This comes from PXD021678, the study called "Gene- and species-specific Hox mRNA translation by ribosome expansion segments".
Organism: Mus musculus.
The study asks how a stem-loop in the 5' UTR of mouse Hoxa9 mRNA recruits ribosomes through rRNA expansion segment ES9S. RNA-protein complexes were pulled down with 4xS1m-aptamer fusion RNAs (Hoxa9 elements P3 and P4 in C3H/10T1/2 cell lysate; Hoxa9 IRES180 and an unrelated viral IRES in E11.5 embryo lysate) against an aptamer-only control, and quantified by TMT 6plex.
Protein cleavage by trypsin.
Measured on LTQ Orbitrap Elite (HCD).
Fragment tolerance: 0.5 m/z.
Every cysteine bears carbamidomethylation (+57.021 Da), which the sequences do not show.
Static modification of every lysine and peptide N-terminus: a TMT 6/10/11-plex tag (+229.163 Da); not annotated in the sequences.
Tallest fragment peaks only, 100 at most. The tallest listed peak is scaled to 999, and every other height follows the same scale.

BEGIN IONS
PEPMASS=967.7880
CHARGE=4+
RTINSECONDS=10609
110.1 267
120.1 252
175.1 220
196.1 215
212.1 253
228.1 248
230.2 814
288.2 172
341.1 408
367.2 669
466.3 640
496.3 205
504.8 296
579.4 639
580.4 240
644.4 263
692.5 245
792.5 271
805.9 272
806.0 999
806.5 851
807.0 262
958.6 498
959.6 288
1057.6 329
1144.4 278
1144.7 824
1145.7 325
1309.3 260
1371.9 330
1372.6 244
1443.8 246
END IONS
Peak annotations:
  110.1 Imm-H
  120.1 Imm-F
  175.1 y1
  288.2 y2
  367.2 b1
  466.3 b2
  579.4 b3
  580.4 b3 iso1
  644.4 y5
  692.5 b4
  806.0 b10++
  958.6 y8
  1057.6 y9
  1144.7 y10
  1145.7 y10 iso1
  1371.9 y12
Top candidate: HVILGTQQFKPNEFASQINLSVENAWGILR, 90%
Modified residues: only the fixed ones; Theoretical neutral mass: 3867.1201 Da; Explained intensity: 56%; Bond coverage: 12 of 29; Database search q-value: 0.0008; Protein: Eukaryotic translation initiation factor 3 subunit D (Eif3d, O70194); Residues: 463-492; Neutral mass: 3867.123 Da; Order taken from the database: G5-K10, P11-I18, N19-L20, E23-A25, W26-I28